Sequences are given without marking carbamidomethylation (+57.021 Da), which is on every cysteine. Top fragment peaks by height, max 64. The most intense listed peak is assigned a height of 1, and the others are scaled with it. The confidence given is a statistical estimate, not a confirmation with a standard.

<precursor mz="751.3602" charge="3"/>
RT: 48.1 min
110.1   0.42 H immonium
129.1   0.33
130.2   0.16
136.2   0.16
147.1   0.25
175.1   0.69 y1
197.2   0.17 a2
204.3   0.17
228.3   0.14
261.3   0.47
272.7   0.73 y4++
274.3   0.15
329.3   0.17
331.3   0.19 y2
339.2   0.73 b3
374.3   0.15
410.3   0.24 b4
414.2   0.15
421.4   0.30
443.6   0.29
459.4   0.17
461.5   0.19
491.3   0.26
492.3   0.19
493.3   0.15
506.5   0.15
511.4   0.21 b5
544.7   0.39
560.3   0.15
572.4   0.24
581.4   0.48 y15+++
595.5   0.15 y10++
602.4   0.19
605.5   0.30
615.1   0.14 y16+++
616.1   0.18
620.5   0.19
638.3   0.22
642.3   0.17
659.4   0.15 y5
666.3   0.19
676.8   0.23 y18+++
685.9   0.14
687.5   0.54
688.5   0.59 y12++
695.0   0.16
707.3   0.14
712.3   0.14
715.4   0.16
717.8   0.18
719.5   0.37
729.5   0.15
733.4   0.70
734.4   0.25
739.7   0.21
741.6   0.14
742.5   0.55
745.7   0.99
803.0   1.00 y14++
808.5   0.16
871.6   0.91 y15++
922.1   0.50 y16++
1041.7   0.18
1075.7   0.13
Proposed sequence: [Gln->pyro-Glu]-QLNATHNDSVSSEQVDNVRR
Posterior probability: 99%
Also possible: none found
Mods: cyclisation to pyroglutamate on the N-terminus
Calculated mass: 2251.0577 Da
Error: +0.5 ppm
Share of listed intensity explained: 40%
Backbone bonds with an ion: 11 of 19

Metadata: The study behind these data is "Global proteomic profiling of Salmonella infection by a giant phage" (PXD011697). Peptides were generated by digestion with trypsin. The mass spectrometer was Orbitrap Fusion Lumos. Fragments were measured at unit resolution, so match them within 0.5 m/z.